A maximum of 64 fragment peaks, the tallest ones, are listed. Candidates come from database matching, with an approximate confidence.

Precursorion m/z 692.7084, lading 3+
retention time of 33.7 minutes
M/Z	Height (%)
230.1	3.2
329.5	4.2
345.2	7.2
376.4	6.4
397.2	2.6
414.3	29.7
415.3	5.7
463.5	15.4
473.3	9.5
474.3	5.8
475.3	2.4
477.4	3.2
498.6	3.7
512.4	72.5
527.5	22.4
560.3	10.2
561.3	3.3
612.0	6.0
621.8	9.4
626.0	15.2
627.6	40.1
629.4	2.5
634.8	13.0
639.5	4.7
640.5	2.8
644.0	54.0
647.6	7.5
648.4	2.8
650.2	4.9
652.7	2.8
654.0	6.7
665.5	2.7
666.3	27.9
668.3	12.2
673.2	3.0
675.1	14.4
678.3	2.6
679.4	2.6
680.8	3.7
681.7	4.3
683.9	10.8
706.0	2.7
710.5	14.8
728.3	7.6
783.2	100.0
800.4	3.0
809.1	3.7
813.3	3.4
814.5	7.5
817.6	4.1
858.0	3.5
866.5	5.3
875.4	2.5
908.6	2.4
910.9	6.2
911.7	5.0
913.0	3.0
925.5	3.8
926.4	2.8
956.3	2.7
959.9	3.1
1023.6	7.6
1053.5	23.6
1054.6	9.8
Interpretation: (+229.16)-DS(+79.97)PGK(+229.16)PPMAPPSK(+229.16) (99%)
Modified residues: a TMT 6/10/11-plex tag on the N-terminus, phosphorylation on S2, a TMT 6/10/11-plex tag on K5 and a TMT 6/10/11-plex tag on K13
Formula: C81[13C]12H154N18[15N]3O27PS
Calculated mass: 2075.1095 Da
Matched intensity: 49%
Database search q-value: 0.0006
Organism: Homo sapiens
Fragment assignments:
345.2 → b1+
376.4 → y1+
414.3 → b2-H3PO4+
415.3 → b2-H3PO4+ 13C
463.5 → y2+ or b5-H3PO4++
527.5 → y8++
560.3 → y3+
561.3 → y3+ 13C
626.0 → b8-H3PO4++
639.5 → y4-H2O+
666.3 → b4+
675.1 → b8++
706.0 → y9++
710.5 → b9++ or y5-H2O+
728.3 → y5+
783.2 → y11++
817.6 → y12-H3PO4++
866.5 → y12++
1023.6 → b5+
1053.5 → y8+
1054.6 → y8+ 13C

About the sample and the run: Origin (species): Homo sapiens. Sample conditions: strain: HEK293T; material: cells; extract: phosphopeptide enrichment (Fe-NTA); fraction: 6. The digest was prepared with trypsin. Acquired on Orbitrap Fusion Lumos with CID. Fragments were measured at unit resolution, so match them within 0.5 m/z.